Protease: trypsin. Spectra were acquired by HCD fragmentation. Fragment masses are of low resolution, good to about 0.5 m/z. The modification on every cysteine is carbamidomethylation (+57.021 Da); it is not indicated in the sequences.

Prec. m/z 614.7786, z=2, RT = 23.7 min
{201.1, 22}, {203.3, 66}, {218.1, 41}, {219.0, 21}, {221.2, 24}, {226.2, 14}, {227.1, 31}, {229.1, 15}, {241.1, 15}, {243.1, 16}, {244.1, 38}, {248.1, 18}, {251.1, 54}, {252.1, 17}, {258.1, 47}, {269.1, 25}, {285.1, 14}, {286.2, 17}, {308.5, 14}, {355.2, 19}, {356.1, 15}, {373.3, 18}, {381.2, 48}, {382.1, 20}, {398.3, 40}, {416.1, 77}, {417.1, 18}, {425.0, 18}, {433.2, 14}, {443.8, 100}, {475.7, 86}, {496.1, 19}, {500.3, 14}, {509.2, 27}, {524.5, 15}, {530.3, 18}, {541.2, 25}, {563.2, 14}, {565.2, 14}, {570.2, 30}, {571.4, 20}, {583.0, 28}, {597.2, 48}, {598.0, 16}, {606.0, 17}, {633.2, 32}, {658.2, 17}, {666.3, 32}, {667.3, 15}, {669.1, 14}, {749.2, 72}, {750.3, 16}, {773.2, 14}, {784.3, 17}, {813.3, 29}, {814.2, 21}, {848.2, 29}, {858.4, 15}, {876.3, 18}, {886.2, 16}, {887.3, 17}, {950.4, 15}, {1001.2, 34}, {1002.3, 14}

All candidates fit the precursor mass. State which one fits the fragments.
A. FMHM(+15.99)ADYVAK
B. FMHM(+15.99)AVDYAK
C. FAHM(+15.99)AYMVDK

Choice B (FMHM(+15.99)AVDYAK). Series b and y, matched ions: 9 for A, 12 for B and 3 for C.

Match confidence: 99%
Marked peaks: 218.1: y2, 251.1: a2, 381.2: y3, 416.1: b3, 417.1: b3 isotope, 475.7: y8^2, 496.1: y4, 541.2: y9^2, 563.2: b4, 606.0: prec-H2O^2, 666.3: y6, 667.3: y6 isotope, 813.3: y7, 848.2: b7, 950.4: y8